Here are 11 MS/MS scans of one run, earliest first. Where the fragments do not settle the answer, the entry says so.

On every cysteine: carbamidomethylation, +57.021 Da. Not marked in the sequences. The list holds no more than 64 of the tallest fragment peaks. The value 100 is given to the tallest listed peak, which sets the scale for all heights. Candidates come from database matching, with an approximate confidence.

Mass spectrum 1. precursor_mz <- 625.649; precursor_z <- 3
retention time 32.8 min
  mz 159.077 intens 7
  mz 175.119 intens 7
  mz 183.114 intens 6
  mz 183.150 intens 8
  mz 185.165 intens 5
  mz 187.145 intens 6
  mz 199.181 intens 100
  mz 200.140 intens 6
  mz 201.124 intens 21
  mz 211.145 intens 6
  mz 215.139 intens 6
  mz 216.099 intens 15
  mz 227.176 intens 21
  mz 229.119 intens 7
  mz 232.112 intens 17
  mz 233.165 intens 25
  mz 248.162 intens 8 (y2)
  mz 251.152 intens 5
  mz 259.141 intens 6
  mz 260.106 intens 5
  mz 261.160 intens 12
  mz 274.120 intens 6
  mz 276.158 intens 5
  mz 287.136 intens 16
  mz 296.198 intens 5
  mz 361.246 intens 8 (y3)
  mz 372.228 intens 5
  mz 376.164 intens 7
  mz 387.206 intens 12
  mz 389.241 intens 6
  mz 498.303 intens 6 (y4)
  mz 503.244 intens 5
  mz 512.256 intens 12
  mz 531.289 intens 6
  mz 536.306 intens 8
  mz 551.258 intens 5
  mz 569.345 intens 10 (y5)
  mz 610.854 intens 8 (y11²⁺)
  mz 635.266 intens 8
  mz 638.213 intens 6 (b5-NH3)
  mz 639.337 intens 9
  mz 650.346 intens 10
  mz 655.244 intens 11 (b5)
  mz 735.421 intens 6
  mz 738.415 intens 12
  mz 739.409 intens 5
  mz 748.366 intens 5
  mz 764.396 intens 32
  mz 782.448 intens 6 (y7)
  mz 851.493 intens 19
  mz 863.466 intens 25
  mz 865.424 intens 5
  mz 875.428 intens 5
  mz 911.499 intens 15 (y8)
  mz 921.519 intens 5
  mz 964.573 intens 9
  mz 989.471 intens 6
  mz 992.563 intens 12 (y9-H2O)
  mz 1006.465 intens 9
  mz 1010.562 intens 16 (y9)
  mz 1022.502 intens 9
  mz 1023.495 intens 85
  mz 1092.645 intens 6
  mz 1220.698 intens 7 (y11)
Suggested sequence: FN[Deamidated]DYNPLVENVAHITK (confidence 0.65); else FNDYN[Deamidated]PLVENVAHITK (confidence 0.20); else something else (confidence 0.15)
Measured neutral mass: 1873.925 Da

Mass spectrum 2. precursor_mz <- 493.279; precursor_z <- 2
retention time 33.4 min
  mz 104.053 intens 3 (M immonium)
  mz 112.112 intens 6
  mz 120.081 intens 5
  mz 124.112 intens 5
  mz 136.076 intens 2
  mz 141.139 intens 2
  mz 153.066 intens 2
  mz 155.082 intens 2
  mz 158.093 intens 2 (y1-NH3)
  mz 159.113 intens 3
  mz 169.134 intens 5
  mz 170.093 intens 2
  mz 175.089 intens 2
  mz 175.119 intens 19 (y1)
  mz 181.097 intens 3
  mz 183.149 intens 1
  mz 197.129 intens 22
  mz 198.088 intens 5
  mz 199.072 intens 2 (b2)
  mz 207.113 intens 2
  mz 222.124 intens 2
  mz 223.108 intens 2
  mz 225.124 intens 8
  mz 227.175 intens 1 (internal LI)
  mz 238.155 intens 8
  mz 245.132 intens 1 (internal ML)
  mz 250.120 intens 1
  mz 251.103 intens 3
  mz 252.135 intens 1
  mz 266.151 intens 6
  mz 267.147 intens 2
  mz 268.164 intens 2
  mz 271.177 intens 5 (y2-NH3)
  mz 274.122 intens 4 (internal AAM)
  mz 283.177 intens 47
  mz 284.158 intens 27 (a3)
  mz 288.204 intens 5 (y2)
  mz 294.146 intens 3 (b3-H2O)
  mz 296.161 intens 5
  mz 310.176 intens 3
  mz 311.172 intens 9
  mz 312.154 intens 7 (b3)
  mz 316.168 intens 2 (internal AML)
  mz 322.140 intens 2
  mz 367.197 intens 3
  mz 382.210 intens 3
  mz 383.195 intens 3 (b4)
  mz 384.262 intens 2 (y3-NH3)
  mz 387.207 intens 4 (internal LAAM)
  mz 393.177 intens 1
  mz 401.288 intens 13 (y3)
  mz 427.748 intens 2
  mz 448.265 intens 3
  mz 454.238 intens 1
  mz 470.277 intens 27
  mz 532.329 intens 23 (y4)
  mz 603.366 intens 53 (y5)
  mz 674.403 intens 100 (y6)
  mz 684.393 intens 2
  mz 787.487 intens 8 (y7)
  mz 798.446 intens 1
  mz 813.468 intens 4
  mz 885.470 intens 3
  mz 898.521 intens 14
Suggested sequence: N[Ammonia-loss]TLAAMLIR (confidence 0.75); else something else (confidence 0.25)
Measured neutral mass: 984.543 Da

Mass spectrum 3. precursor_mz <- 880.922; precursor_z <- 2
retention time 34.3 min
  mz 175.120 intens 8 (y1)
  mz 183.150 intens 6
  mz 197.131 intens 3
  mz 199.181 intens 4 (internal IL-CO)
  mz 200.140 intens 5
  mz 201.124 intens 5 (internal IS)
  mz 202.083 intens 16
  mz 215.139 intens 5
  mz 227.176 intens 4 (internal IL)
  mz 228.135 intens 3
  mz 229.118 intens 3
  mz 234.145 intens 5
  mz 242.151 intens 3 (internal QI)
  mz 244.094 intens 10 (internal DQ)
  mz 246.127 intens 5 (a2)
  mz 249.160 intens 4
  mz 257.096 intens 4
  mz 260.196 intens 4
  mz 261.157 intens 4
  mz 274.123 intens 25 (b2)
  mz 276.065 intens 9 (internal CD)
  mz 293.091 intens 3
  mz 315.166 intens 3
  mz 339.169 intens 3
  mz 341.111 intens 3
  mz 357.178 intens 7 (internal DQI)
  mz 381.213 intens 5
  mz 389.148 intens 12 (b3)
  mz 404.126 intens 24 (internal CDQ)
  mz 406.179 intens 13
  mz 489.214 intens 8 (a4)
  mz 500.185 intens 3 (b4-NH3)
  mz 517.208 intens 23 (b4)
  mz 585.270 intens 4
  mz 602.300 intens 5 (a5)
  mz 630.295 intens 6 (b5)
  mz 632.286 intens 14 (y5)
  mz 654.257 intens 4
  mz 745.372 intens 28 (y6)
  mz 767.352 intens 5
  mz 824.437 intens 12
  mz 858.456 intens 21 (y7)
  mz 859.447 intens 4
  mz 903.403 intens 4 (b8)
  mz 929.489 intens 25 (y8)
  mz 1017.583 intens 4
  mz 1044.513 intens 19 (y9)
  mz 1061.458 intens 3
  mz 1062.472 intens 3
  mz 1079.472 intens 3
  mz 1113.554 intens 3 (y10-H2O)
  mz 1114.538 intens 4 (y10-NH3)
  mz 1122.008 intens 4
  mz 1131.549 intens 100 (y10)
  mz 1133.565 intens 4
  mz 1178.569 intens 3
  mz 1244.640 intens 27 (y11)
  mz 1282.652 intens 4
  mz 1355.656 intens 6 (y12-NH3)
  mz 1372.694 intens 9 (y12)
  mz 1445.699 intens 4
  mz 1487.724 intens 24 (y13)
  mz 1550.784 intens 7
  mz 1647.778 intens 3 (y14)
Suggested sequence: ICDQISDAILD[Dehydrated]SCLR (confidence 0.55); else ICDQISDAILDS[Dehydrated]CLR (confidence 0.35)
Measured neutral mass: 1759.829 Da

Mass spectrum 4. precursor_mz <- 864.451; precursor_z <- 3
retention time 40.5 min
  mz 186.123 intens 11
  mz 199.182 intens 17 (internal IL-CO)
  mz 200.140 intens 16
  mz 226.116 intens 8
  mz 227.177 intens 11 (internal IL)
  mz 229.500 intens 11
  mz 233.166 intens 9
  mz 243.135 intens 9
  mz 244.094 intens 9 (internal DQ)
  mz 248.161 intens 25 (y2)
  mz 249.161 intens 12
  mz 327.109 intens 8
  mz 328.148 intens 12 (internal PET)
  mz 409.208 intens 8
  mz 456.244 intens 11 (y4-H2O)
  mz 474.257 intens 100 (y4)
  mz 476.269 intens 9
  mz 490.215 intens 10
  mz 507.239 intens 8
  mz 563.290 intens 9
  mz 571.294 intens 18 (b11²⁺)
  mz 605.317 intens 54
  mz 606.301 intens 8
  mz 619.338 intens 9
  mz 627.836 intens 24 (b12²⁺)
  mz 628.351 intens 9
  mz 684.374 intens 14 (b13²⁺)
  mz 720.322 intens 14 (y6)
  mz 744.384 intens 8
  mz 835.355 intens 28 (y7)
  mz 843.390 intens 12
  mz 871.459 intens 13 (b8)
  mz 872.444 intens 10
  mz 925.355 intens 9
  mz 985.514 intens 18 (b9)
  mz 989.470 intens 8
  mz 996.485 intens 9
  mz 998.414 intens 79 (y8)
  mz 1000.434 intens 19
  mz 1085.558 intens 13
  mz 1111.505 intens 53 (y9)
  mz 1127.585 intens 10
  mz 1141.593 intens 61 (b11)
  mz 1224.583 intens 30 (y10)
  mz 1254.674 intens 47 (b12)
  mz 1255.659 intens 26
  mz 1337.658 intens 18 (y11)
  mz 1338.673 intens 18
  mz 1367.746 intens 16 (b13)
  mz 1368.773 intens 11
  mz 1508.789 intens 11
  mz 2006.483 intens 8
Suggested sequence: KLN[Deamidated]GTLDQNVGILILYDDMPETK (confidence 0.85); else something else (confidence 0.15)
Molecular formula: C114H187N27O39S
Theoretical neutral mass: 2590.3200 Da
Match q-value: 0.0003
Measured neutral mass: 2590.331 Da
Residues whose order the peaks leave open: K1-Q8, V10-G11, D18-M19, P20-E21, T22-K23

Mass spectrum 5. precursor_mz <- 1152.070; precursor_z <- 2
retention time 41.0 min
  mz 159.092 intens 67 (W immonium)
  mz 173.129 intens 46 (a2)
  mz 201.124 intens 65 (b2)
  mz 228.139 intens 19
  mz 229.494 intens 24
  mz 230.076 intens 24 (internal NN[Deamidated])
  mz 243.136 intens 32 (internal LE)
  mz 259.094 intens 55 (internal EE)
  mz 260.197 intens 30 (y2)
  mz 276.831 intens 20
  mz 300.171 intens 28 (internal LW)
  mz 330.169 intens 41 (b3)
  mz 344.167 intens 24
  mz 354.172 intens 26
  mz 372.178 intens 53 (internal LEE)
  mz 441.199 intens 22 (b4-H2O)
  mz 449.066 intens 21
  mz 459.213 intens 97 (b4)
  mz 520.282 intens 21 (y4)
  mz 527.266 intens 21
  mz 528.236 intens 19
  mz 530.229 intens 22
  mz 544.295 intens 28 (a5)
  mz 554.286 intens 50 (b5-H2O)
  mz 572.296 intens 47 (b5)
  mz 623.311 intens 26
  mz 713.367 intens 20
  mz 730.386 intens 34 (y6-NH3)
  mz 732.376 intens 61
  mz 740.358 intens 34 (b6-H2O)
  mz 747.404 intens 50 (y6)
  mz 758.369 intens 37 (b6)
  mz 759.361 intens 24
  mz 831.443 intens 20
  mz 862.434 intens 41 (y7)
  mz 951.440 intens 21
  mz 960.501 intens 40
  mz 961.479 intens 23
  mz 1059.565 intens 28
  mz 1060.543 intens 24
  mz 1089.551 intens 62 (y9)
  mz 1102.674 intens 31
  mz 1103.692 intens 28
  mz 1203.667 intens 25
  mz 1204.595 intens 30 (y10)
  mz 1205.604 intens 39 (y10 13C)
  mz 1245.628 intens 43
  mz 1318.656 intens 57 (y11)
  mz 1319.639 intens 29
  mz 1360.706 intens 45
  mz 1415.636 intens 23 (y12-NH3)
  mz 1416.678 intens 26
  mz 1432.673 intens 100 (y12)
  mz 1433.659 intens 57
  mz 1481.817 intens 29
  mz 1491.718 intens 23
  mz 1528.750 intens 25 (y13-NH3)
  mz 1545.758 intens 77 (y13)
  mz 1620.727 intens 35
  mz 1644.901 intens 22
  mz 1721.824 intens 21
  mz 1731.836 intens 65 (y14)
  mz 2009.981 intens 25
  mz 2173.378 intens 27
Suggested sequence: SLEELWLNNN[Deamidated]NIDNLEMIK (confidence 0.95)
Molecular formula: C100H159N25O35S
Theoretical neutral mass: 2302.1151 Da
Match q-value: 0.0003
Measured neutral mass: 2302.125 Da
Residues whose order the peaks leave open: S1-L2, N11-I12, N14-L15, E16-M17, I18-K19

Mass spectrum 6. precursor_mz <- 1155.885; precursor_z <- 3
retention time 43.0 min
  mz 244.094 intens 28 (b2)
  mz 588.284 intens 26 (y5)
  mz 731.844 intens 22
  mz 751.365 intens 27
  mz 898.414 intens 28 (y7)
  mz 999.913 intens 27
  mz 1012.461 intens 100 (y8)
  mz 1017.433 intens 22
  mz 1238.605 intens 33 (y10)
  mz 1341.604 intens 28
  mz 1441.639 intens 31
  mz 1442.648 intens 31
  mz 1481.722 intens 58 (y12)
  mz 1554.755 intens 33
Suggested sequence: ENDVDDKNSPIEVDVSNINELINFYNNANR isolated at M+1 (confidence 0.60); else something else (confidence 0.40)
Measured neutral mass: 3464.633 Da (M+1 peak)

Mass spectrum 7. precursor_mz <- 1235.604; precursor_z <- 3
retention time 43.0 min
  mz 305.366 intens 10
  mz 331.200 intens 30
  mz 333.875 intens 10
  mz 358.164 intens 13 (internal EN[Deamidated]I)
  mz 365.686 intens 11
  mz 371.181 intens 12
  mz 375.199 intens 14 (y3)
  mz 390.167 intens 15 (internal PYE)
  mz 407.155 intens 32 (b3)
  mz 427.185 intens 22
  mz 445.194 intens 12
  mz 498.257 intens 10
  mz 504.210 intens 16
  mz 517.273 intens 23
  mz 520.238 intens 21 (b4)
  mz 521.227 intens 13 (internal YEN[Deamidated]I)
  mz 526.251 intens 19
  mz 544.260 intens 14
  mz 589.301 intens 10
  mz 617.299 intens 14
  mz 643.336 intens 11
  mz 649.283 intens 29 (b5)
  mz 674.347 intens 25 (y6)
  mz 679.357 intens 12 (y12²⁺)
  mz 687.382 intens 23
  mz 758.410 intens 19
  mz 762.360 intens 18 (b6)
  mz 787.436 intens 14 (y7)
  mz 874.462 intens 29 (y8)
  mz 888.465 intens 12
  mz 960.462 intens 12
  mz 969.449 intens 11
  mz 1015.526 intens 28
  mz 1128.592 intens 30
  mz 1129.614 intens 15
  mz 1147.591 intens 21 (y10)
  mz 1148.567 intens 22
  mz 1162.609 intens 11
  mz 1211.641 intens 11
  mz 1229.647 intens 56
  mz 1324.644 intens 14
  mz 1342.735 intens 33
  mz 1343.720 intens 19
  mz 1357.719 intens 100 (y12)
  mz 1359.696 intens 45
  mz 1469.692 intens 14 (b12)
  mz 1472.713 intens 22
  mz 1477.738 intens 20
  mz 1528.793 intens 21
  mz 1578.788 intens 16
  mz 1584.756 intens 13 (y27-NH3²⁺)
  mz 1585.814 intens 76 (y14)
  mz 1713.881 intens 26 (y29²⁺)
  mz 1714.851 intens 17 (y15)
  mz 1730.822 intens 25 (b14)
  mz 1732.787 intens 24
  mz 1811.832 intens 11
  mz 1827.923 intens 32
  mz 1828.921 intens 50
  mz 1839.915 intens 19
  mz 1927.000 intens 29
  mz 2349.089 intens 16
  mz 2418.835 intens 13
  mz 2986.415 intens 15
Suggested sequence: DYQLEIVENEHVNFPYEN[Deamidated]IPICISIGEINNK (confidence 0.60); else DYQLEIVENEHVNFPYENIPICISIGEINNK isolated at M+1 (confidence 0.25); else DYQLEIVENEHVN[Deamidated]FPYENIPICISIGEINNK (confidence 0.10)
Measured neutral mass: 3703.790 Da

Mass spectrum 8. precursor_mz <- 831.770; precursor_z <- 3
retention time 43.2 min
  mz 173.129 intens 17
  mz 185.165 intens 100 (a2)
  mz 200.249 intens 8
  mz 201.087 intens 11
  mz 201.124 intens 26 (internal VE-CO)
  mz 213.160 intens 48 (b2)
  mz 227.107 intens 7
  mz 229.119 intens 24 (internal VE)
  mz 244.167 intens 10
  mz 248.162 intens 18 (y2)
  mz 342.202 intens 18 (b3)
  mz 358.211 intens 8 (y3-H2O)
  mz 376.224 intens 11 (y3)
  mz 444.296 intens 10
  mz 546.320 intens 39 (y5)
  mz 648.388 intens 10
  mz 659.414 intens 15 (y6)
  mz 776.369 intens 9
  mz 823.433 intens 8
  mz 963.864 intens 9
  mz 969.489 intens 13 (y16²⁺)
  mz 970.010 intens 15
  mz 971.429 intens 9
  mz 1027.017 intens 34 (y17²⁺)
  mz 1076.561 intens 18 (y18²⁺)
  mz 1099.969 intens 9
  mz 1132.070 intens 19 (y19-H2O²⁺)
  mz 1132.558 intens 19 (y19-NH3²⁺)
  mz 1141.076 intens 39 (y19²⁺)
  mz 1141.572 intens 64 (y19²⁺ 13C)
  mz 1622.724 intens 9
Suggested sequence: LVEVDEDFIRDEFNLIGLQTK (confidence 0.90)
Molecular formula: C112H177N27O37
Theoretical neutral mass: 2492.2799 Da
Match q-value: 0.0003
Measured neutral mass: 2492.288 Da
Cleavage: one end was not made by the enzyme
Residues whose order the peaks leave open: L1-V2, E6-L15, G17-L18, T20-K21

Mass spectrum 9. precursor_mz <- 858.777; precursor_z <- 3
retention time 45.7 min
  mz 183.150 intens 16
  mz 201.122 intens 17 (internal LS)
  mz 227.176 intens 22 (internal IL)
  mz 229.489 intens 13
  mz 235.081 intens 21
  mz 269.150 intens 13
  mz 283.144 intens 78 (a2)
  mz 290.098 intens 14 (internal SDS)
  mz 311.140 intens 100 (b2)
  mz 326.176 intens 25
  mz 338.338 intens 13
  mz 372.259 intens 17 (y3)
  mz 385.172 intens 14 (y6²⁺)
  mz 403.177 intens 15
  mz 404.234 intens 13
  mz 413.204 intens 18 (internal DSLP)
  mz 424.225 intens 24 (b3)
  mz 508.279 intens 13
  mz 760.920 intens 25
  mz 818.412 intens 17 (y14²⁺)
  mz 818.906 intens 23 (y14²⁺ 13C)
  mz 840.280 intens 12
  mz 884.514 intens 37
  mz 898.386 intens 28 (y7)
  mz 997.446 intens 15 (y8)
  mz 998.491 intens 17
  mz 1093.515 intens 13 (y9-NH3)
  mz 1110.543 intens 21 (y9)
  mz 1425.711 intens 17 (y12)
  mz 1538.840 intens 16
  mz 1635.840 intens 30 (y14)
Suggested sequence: YFILSDSLPLDSLLVEDTT[Phospho]PKK (confidence 0.70); else YFILSDSLPLDSLLVEDT[Phospho]TPKK (confidence 0.20)
Measured neutral mass: 2573.309 Da

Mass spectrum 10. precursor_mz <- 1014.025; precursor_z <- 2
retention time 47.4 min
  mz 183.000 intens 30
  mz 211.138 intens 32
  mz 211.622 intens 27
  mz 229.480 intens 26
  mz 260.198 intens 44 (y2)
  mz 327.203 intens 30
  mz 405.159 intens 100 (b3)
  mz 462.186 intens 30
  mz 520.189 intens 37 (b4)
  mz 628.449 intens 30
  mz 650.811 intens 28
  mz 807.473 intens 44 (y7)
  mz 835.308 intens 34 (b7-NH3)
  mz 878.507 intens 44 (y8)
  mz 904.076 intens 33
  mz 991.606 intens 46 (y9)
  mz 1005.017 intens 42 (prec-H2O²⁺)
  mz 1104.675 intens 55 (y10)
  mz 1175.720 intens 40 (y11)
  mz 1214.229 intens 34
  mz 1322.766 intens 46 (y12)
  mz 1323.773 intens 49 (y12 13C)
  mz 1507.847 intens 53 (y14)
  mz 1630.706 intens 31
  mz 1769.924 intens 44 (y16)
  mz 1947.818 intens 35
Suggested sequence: CPFN[Deamidated]GQFAILAGVYEVIK (confidence 0.90)
Molecular formula: C95H143N21O26S
Theoretical neutral mass: 2026.0234 Da
Measured neutral mass: 2026.035 Da
Residues whose order the peaks leave open: C1-P2, G5-Q6, G12-V16, I17-K18

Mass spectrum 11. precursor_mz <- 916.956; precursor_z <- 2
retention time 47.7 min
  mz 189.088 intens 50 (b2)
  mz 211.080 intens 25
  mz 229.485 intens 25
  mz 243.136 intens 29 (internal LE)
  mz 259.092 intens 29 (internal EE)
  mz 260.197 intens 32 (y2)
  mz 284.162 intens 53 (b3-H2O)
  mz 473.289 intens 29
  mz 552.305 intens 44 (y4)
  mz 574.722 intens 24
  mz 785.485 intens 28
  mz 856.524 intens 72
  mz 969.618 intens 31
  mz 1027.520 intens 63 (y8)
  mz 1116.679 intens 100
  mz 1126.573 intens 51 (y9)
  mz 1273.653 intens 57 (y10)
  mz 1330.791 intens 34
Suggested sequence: STLEEFVDNFVYELK (confidence 0.90)
Molecular formula: C85H125N17O28
Theoretical neutral mass: 1831.8880 Da
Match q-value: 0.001
Measured neutral mass: 1831.897 Da
Cleavage: one end was not made by the enzyme
Residues whose order the peaks leave open: S1-T2, L3-E5, D8-V11, Y12-E13, L14-K15

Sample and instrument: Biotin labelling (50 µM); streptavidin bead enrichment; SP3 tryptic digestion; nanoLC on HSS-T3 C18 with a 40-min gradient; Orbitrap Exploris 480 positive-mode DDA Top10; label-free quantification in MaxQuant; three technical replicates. Sample details: organism: Plasmodium falciparum; strain: NF54; extract: streptavidin pull-down of biotinylated proteins; method: nanoLC-MS/MS Orbitrap Exploris 480 DDA positive mode. Proteins were cut into peptides with trypsin. Fragmentation type: HCD.